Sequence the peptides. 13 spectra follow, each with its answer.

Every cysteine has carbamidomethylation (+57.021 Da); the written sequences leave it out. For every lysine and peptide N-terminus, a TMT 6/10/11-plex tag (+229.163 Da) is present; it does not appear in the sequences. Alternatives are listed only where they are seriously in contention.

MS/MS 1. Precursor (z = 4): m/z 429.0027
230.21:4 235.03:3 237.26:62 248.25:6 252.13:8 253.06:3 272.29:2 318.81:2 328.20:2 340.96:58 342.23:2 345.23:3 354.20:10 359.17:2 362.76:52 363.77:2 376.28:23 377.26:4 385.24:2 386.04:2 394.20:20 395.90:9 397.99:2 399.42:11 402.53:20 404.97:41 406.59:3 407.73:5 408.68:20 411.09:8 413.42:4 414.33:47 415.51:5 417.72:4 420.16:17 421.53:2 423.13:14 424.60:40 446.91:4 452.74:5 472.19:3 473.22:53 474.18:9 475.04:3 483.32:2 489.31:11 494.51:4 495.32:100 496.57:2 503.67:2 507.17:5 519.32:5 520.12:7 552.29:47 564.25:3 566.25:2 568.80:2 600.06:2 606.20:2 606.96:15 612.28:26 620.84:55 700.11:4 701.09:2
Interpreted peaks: 376.28: y1, 473.22: y2, 237.26: y2++, 414.33: b2, 399.42: b6++, 620.84: b9++, 424.60: precursor-H2O++++, 377.26: y1 isotope, 415.51: b2 isotope, 474.18: y2 isotope
Potential peptides: {"ALTQGPWWAPK": 0.95}
Formula: C77[13C]8H127N17[15N]2O18
Measured neutral mass: 1711.982 Da

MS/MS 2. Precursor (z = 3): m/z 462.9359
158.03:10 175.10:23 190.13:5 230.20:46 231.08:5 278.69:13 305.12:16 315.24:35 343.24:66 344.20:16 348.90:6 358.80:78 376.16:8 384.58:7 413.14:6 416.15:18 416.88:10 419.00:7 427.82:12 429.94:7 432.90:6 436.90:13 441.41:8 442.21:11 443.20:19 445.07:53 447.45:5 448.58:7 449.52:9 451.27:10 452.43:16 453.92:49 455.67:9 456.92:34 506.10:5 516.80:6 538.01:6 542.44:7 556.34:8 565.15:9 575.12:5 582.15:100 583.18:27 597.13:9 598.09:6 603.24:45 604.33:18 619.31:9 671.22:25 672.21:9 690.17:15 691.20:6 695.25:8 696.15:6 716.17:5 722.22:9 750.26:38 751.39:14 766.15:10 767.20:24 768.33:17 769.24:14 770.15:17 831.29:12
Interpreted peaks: 175.10: y1, 619.31: y5, 716.17: y6, 358.80: y6++, 831.29: y7, 416.15: y7++, 443.20: b2, 556.34: b3, 671.22: b4, 384.58: b5++, 158.03: y1-NH3, 456.92: precursor-H2O+++, 672.21: b4 isotope
Potential peptides: {"NVIDPPIYAR": 0.98}
Formula: C61[13C]4H104N15[15N]O17
Measured neutral mass: 1385.786 Da

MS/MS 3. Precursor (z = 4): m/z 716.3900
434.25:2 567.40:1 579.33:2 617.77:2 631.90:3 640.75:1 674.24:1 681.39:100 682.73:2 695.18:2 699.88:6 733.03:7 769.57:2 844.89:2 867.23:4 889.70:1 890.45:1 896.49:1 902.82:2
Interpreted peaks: 733.03: y11++, 617.77: y14+++, 699.88: b10++
Potential peptides: {"EEPSNPEDRDPQVLLKPEGVR": 0.90}
Formula: C118[13C]8H206N32[15N]2O41
Measured neutral mass: 2861.531 Da

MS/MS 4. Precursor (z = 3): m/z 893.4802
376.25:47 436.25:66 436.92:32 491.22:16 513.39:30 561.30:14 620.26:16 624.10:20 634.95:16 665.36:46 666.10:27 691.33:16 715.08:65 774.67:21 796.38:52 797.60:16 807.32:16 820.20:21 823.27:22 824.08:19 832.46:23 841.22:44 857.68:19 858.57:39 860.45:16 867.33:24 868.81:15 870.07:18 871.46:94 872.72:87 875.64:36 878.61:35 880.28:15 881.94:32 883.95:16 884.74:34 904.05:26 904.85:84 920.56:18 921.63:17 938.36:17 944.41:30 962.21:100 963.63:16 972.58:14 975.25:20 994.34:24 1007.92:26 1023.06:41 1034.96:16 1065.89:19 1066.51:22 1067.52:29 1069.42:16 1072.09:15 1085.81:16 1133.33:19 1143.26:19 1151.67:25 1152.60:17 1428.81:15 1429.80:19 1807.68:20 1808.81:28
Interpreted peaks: 376.25: y1, 774.67: y5, 871.46: y6, 436.25: y6++, 972.58: y7, 832.46: y13++, 1034.96: y16++, 513.39: b3, 665.36: b10++, 1428.81: b11, 715.08: b11++, 796.38: b12++, 904.85: b14++, 1067.52: b17++, 1143.26: b19-H2O++
Potential peptides: {"GLLPNQYGQEVYDTPPMAVK": 0.90}
Formula: C116[13C]8H194N26[15N]2O35S
Measured neutral mass: 2677.419 Da

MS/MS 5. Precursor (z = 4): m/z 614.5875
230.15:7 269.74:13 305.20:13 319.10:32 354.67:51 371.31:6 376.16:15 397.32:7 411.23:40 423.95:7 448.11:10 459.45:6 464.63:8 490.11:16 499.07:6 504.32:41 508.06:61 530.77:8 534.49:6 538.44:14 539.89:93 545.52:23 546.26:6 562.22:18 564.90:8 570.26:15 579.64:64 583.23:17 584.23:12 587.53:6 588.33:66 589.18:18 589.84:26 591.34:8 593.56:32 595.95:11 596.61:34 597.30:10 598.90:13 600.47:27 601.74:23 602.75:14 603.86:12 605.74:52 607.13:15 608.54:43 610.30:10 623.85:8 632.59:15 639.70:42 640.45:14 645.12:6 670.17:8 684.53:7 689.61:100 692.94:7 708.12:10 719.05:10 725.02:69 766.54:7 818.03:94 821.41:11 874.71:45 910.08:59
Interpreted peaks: 448.11: y3, 596.61: y8++, 639.70: y9++, 689.61: y10++, 725.02: y11++, 818.03: y12++, 874.71: y13++, 910.08: y14++, 607.13: y14+++, 538.44: b3, 269.74: b3++, 319.10: b4++, 354.67: b5++, 821.41: b6, 411.23: b6++, 504.32: b7++, 539.89: b8++, 598.90: b13+++, 670.17: b15+++, 623.85: b10-H2O++, 610.30: precursor-H2O++++
Potential peptides: {"GHNVALWAVSDKGDVLCR": 0.99}
Formula: C102[13C]8H177N29[15N]2O30S
Measured neutral mass: 2454.321 Da

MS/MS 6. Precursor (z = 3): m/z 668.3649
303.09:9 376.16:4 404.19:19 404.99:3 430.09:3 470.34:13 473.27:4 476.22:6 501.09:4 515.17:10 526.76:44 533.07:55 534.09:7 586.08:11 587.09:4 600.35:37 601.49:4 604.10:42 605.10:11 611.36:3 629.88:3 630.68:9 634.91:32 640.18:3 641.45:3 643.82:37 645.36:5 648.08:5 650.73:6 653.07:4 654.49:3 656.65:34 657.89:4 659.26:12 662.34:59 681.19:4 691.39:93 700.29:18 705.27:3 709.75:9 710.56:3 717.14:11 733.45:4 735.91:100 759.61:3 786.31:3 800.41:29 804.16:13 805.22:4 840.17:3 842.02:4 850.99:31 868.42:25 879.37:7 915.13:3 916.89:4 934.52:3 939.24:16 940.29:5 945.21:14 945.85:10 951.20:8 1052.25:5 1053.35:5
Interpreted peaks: 303.09: y2, 404.19: y3, 533.07: y4, 604.10: y5, 717.14: y6, 804.16: y7, 951.20: y8, 476.22: y8++, 840.17: b5, 939.24: b6, 470.34: b6++, 1052.25: b7, 526.76: b7++, 600.35: b8++, 643.82: b9++, 700.29: b10++, 735.91: b11++, 800.41: b12++, 850.99: b13++, 515.17: y4-H2O, 586.08: y5-H2O, 634.91: b9-H2O++, 691.39: b10-H2O++, 662.34: precursor-H2O+++, 404.99: y3 isotope, 534.09: y4 isotope, 605.10: y5 isotope, 805.22: y7 isotope, 940.29: b6 isotope
Potential peptides: {"QYVYGVLFSLAETQR": 0.99}
Formula: C90[13C]4H144N21[15N]O26
Measured neutral mass: 2002.073 Da

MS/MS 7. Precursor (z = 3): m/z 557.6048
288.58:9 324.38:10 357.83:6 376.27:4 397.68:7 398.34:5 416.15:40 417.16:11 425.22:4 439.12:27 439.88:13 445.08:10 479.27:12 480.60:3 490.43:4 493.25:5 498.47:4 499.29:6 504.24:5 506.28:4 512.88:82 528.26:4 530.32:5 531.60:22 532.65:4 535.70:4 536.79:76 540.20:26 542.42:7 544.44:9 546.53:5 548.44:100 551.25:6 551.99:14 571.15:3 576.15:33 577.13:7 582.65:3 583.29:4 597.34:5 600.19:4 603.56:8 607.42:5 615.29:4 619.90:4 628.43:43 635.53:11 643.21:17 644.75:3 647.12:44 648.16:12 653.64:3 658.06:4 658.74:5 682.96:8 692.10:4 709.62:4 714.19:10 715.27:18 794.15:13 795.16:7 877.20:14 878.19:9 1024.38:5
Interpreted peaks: 416.15: y4, 576.15: y5, 288.58: y5++, 647.12: y6, 324.38: y6++, 794.15: y7, 397.68: y7++, 479.27: y8++, 600.19: b3, 714.19: b4, 877.20: b5, 439.12: b5++, 1024.38: b6, 512.88: b6++, 548.44: b7++, 628.43: b8++, 417.16: y4 isotope, 577.13: y5 isotope, 648.16: y6 isotope, 795.16: y7 isotope, 878.19: b5 isotope
Potential peptides: {"CPLNYFACPSGR": 0.99}
Formula: C70[13C]4H112N19[15N]O20S2
Measured neutral mass: 1669.793 Da

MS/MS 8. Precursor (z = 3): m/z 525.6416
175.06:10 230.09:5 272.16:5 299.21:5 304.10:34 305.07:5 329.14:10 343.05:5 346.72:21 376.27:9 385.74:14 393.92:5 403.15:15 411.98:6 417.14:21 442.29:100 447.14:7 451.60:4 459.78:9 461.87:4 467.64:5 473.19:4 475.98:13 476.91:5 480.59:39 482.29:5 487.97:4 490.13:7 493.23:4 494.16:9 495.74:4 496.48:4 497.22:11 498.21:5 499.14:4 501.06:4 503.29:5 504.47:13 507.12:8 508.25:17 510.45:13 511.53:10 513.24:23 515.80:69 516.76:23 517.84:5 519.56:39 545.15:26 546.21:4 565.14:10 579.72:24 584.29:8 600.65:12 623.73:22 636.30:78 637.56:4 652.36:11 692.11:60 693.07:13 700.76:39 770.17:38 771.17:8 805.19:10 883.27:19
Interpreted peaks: 175.06: y1, 304.10: y2, 417.14: y3, 545.15: y4, 692.11: y5, 346.72: y5++, 805.19: y6, 403.15: y6++, 467.64: y7++, 343.05: b1, 513.24: b3, 584.29: b4, 770.17: b6, 385.74: b6++, 883.27: b7, 442.29: b7++, 515.80: b8++, 579.72: b9++, 636.30: b10++, 700.76: b11++, 519.56: precursor-H2O+++, 546.21: y4 isotope, 693.07: y5 isotope, 771.17: b6 isotope
Potential peptides: {"IAVAGELFQLER": 0.99}
Formula: C69[13C]4H120N17[15N]O20
Measured neutral mass: 1573.903 Da

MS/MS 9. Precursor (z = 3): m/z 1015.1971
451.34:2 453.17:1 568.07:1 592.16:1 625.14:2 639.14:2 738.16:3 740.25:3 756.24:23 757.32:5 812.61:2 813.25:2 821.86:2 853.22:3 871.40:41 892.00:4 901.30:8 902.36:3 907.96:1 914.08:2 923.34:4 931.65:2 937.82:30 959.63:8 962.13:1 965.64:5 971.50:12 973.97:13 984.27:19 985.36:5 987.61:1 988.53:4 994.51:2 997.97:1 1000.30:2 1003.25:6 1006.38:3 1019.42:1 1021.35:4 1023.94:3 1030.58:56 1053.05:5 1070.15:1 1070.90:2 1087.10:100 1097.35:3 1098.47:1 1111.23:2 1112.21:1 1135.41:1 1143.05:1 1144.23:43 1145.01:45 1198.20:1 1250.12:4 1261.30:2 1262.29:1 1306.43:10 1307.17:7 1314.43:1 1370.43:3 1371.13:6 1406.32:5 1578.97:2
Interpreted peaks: 756.24: y7, 871.40: y8, 984.27: y9, 1097.35: y10, 892.00: y16++, 923.34: b14++, 973.97: b15++, 1030.58: b16++, 1087.10: b17++, 1145.01: b18++, 1250.12: b20++, 1306.43: b21++, 1370.43: b22++, 1406.32: b23++, 738.16: y7-H2O, 853.22: y8-H2O, 1021.35: b16-H2O++, 757.32: y7 isotope, 985.36: y9 isotope, 1098.47: y10 isotope
Potential peptides: {"LQEAANYIESPDRETILDPNLQATL": 0.90}
Formula: C130[13C]4H216N33[15N]O46
Measured neutral mass: 3042.569 Da

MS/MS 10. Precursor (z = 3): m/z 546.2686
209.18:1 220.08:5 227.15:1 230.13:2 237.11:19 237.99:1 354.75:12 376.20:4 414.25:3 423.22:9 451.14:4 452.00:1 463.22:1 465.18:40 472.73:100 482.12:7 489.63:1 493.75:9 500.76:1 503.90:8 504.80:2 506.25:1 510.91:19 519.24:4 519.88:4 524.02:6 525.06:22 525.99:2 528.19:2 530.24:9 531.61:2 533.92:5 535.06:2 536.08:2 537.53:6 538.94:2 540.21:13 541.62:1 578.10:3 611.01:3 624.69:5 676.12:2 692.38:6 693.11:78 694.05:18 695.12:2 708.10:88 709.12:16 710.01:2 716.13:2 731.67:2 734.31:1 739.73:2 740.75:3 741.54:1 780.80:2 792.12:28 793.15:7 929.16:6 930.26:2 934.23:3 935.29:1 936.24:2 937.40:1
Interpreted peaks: 482.12: y4, 611.01: y5, 708.10: y6, 354.75: y6++, 423.22: y7++, 472.73: y8++, 530.24: y9++, 693.11: b4, 792.12: b5, 929.16: b6, 465.18: b6++, 731.67: b11++, 540.21: precursor-H2O+++, 694.05: b4 isotope, 709.12: y6 isotope, 793.15: b5 isotope, 930.26: b6 isotope
Potential peptides: {"NFSDVHPEYGSR": 0.99}
Formula: C69[13C]4H106N19[15N]O23
Measured neutral mass: 1635.784 Da

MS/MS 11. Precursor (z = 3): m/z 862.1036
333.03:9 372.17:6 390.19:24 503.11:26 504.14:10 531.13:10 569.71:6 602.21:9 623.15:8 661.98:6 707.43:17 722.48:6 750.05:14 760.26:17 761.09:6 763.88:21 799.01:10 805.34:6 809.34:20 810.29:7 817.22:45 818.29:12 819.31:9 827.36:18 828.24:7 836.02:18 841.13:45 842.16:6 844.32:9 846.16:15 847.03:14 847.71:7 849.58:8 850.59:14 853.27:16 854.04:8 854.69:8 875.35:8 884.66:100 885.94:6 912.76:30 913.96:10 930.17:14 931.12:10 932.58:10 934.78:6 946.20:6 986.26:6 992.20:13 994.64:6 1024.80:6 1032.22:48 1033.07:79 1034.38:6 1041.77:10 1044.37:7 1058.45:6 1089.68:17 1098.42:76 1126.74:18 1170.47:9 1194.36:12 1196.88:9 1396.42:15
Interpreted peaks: 333.03: y3, 390.19: y4, 503.11: y5, 602.21: y6, 760.26: y8, 817.22: y9, 930.17: y10, 1058.45: y11, 934.78: y18++, 531.13: b3, 846.16: b5, 1032.22: b7, 763.88: b11++, 884.66: b13++, 912.76: b14++, 992.20: b16++, 1041.77: b17++, 1098.42: b18++, 1126.74: b19++, 1170.47: b20++, 875.35: b13-H2O++, 504.14: y5 isotope, 761.09: y8 isotope, 818.29: y9 isotope, 931.12: y10 isotope
Potential peptides: {"EATWESVSM(+15.99)M(+15.99)LQLGGTVIGSAR": 0.99}
Formula: C107[13C]4H183N28[15N]O37S2
Measured neutral mass: 2583.289 Da

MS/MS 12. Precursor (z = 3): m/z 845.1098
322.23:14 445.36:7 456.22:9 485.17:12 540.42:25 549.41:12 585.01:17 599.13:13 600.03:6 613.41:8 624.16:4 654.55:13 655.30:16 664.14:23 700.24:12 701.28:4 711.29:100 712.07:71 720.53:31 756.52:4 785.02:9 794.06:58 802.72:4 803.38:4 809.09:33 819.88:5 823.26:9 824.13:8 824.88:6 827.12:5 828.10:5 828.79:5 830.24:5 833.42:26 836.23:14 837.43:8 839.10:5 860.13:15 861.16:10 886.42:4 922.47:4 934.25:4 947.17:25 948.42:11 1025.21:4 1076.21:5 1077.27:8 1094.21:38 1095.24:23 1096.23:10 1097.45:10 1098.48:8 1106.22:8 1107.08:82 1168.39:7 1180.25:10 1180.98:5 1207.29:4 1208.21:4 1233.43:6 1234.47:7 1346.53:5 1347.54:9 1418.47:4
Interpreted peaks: 322.23: y2, 485.17: y3, 599.13: y4, 700.24: y5, 860.13: y6, 947.17: y7, 1094.21: y8, 1207.29: y9, 654.55: y10++, 456.22: b2, 624.16: b4, 1097.45: b8, 549.41: b8++, 1168.39: b9, 613.41: b10++, 664.14: b11++, 720.53: b12++, 794.06: b13++, 1106.22: b18++, 1180.25: b19++, 1076.21: y8-H2O, 1077.27: y8-NH3, 1418.47: y12-H2O, 711.29: b12-H2O++, 785.02: b13-H2O++, 839.10: precursor-H2O+++, 600.03: y4 isotope, 701.28: y5 isotope, 861.16: y6 isotope, 1095.24: y8 isotope, 1098.48: b8 isotope, 1208.21: y9 isotope
Potential peptides: {"LLPALCTVAGTIFSCTNYFR": 0.99}
Formula: C112[13C]4H182N27[15N]O31S2
Measured neutral mass: 2532.308 Da

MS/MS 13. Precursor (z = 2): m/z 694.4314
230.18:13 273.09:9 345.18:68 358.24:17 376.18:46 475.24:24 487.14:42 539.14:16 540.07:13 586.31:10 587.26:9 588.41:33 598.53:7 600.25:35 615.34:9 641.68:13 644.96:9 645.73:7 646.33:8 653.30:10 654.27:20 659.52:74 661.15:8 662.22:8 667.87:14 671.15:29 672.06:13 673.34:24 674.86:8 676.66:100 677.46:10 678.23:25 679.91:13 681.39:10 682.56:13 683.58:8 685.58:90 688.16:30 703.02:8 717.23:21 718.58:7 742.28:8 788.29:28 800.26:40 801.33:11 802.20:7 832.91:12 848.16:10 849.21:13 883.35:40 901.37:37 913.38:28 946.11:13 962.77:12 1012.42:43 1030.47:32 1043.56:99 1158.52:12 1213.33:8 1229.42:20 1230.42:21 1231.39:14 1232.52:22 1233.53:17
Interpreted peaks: 376.18: y1, 475.24: y2, 588.41: y3, 717.23: y4, 788.29: y5, 901.37: y6, 1030.47: y7, 487.14: b2, 600.25: b3, 671.15: b4, 800.26: b5, 913.38: b6, 1012.42: b7, 653.30: b4-H2O, 654.27: b4-NH3, 685.58: precursor-H2O++, 672.06: b4 isotope, 801.33: b5 isotope
Potential peptides: {"QELAELVK": 0.99}
Formula: C57[13C]8H112N12[15N]2O18
Measured neutral mass: 1386.848 Da

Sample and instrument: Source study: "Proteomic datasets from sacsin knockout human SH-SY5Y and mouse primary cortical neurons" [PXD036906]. The origin of the sample is Mus musculus. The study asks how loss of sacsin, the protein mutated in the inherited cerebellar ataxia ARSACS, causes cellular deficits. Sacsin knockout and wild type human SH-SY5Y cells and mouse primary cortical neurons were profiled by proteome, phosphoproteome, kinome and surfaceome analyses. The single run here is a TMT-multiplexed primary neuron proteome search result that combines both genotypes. The digestion used trypsin. Precursor fragmentation: CID. Fragments were measured at unit resolution, so match them within 0.5 m/z.